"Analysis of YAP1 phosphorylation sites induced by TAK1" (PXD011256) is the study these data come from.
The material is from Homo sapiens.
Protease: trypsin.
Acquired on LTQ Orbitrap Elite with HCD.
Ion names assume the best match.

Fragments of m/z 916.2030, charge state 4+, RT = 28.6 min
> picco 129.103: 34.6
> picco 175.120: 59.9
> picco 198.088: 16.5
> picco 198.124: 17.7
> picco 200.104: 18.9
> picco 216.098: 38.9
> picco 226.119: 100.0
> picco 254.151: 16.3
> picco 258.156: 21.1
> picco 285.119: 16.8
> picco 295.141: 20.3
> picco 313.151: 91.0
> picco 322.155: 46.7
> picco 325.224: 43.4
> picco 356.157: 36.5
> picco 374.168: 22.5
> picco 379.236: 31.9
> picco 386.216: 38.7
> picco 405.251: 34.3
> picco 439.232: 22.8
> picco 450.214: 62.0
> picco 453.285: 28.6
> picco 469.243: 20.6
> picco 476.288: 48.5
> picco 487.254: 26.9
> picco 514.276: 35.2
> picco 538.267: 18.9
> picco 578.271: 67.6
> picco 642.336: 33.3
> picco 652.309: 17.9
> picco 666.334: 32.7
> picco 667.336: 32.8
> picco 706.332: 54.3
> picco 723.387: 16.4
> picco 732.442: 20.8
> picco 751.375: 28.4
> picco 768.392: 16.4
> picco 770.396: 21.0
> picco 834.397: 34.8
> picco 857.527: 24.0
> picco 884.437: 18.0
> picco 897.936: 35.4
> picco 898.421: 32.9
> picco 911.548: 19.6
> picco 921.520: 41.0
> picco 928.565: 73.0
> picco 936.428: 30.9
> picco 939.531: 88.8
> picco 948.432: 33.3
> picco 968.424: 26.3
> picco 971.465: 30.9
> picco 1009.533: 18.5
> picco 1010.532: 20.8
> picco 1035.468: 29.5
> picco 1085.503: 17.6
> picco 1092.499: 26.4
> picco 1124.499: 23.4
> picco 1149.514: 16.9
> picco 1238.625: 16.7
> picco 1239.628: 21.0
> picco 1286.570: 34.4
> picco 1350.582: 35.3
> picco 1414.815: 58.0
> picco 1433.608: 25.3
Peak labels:
175.12,y1 +R
322.16,y2 +M(ox)
450.21,y3 +Q
578.27,y4 +Q
706.33,y5 +Q
834.40,y6 +Q
948.43,y7 +N
1035.47,y8 +S
1149.51,y9 +N
1350.58,y12 +GGS
968.42,y18^2+
1124.50,y21^2+ +PQS
487.25,b5
939.53,b9
1414.82,b14
258.16,y2-CH4SO
386.22,y3-CH4SO
514.28,y4-CH4SO
642.34,y5-CH4SO
770.40,y6-CH4SO
884.44,y7-CH4SO
971.47,y8-CH4SO
936.43,y18-CH4SO^2+
1092.50,y21-CH4SO^2+
469.24,b5-H2O
921.52,b9-H2O
295.14,int. PQS-H2O
313.15,int. PQS
325.22,int. PVK
374.17,int. SQSA
379.24,int. PPLA
405.25,int. PPPL
439.23,int. PQGGV
453.29,int. PVKQ
476.29,int. PPPLA
538.27,int. PQSPQ
Leading candidate: ISQSAPVKQPPPLAPQSPQGGVM(ox)GGSNSNQQQQM(ox)R - 90%
Chemical formula: C151H249N49O53S2; Cleavages seen: 14 of 34; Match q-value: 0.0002; Protein: Transcriptional coactivator YAP1 (YAP1, P46937); Protein positions: 273-307; Species: Homo sapiens; Measured neutral mass: 3660.783 Da; Order not fixed by the main ion series: I1-A5, P6-Q9, P10-A14, P15-S17, P18-M23, G24-S26